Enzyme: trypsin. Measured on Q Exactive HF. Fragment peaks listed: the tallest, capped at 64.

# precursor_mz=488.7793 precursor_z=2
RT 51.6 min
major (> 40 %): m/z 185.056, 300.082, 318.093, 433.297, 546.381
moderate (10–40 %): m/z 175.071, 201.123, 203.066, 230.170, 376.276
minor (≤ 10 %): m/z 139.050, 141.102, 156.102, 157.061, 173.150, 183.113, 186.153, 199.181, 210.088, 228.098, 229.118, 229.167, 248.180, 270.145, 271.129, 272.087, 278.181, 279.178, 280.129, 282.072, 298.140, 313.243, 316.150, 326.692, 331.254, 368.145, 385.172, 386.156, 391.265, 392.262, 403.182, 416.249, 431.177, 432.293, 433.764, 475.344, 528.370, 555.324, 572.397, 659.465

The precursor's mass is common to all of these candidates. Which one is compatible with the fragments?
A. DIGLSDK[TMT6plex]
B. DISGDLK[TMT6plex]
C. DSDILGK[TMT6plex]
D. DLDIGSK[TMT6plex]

Which one? C, DSDILGK[TMT6plex]. How many b and y ions does each candidate match? 2 for A, 3 for B, 7 for C and 2 for D.

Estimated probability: 95%
Assigned peaks: 433.297: y2, 546.381: y3, 300.082: b3-H2O, 185.056: b2-H2O, 318.093: b3, 230.170: whole tag, 201.123: internal DI-CO, 376.276: y1, 203.066: b2, 175.071: a2, 229.118: internal DI, 659.465: y4, 403.182: a4, 431.177: b4, 298.140: internal SDI-H2O, 316.150: internal SDI, 528.370: y3-H2O